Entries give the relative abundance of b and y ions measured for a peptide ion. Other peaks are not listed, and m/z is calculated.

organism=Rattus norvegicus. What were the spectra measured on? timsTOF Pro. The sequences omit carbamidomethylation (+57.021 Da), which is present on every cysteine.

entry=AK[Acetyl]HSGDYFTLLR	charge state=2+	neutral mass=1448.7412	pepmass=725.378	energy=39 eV
ProductMz, INTENSITY, annotation
242.150, 33, b2
288.203, 47, y2
379.209, 93, b3
401.287, 72, y3
466.241, 100, b4
502.335, 39, y4
523.262, 58, b5
638.289, 16, b6
649.403, 34, y5
812.466, 48, y6
927.493, 53, y7
948.421, 35, b8
984.515, 30, y8
1071.547, 70, y9
1162.553, 56, b10
1208.606, 29, y10

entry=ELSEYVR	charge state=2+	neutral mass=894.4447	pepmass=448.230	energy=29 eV
ProductMz, INTENSITY, annotation
274.187, 33, y2
437.251, 43, y3
566.293, 16, y4
653.325, 100, y5
766.409, 62, y6

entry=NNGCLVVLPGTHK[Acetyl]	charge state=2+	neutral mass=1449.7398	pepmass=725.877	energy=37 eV
ProductMz, INTENSITY, annotation
326.182, 23, y2
484.251, 54, y4
581.304, 100, y5
658.298, 5, b6
694.388, 42, y6
793.457, 41, y7
892.525, 35, y8
1005.609, 30, y9
1165.640, 30, y10

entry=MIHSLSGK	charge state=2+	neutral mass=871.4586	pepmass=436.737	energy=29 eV
ProductMz, INTENSITY, annotation
245.132, 16, b2
291.166, 15, y3
382.191, 17, b3
404.250, 32, y4
469.223, 13, b4
491.282, 59, y5
582.307, 13, b5
628.341, 100, y6
669.339, 10, b6
726.360, 5, b7
741.425, 30, y7

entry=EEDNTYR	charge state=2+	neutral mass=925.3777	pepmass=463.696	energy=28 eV
ProductMz, INTENSITY, annotation
338.182, 94, y2
439.230, 98, y3
553.273, 50, y4
668.300, 100, y5
797.342, 64, y6

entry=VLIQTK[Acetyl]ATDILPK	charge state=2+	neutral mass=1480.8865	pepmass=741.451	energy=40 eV
ProductMz, INTENSITY, annotation
213.160, 51, b2
244.166, 72, y2
326.244, 28, b3
357.250, 57, y3
454.302, 64, b4
470.334, 78, y4
555.350, 70, b5
585.361, 38, y5
686.408, 84, y6
757.445, 100, y7
796.493, 62, b7
897.540, 57, b8
927.551, 91, y8
1012.567, 48, b9
1028.599, 84, y9
1125.651, 58, b10
1156.657, 22, y10
1238.735, 26, b11
1269.741, 34, y11

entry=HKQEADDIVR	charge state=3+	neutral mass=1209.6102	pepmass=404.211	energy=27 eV
ProductMz, INTENSITY, annotation
274.187, 45, y2
297.653, 27, b5(2+)
355.167, 26, b6(2+)
387.271, 41, y3
394.220, 16, b3
502.298, 42, y4
523.262, 43, b4
537.283, 30, y9(2+)
594.299, 21, b5
617.325, 100, y5
688.362, 42, y6
709.326, 34, b6
817.405, 31, y7
824.353, 20, b7

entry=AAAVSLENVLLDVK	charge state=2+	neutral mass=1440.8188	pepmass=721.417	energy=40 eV
ProductMz, INTENSITY, annotation
214.119, 28, b3
246.181, 20, y2
313.187, 11, b4
361.208, 34, y3
400.219, 38, b5
474.292, 23, y4
513.303, 9, b6
587.376, 25, y5
686.445, 8, y6
756.389, 25, b8
800.488, 42, y7
855.457, 8, b9
929.530, 23, y8
968.541, 33, b10
1042.614, 56, y9
1129.646, 100, y10
1228.715, 24, y11
1299.752, 12, y12

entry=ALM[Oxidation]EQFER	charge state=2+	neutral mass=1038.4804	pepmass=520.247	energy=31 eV
ProductMz, INTENSITY, annotation
304.162, 79, y2
332.164, 75, b3
451.230, 78, y3
461.206, 58, b4
579.289, 79, y4
708.331, 100, y5
855.367, 74, y6
968.451, 62, y7

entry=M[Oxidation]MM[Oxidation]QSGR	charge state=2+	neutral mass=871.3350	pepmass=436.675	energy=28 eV
ProductMz, INTENSITY, annotation
232.140, 27, y2
279.083, 20, b2
319.172, 30, y3
426.119, 34, b3
447.231, 100, y4
554.177, 15, b4
594.266, 100, y5
641.209, 11, b5
725.307, 11, y6

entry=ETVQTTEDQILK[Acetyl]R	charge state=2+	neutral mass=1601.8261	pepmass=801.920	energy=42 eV
ProductMz, INTENSITY, annotation
231.098, 67, b2
330.166, 41, b3
345.224, 38, y2
458.225, 25, b4
458.309, 56, y3
559.272, 39, b5
571.393, 54, y4
660.320, 25, b6
699.451, 63, y5
789.362, 37, b7
814.478, 48, y6
904.389, 42, b8
943.521, 37, y7
1044.568, 42, y8
1145.616, 100, y9
1258.616, 12, b11
1273.675, 44, y10
1372.743, 6, y11

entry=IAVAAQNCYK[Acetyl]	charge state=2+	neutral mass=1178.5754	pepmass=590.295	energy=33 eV
ProductMz, INTENSITY, annotation
189.123, 29, y1
284.197, 40, b3
352.187, 100, y2
355.234, 60, b4
426.271, 49, b5
512.217, 91, y3
554.330, 54, b6
626.260, 95, y4
668.373, 17, b7
754.319, 57, y5
825.356, 40, y6
828.403, 46, b8
896.393, 43, y7
991.467, 15, b9
995.461, 15, y8
1066.499, 17, y9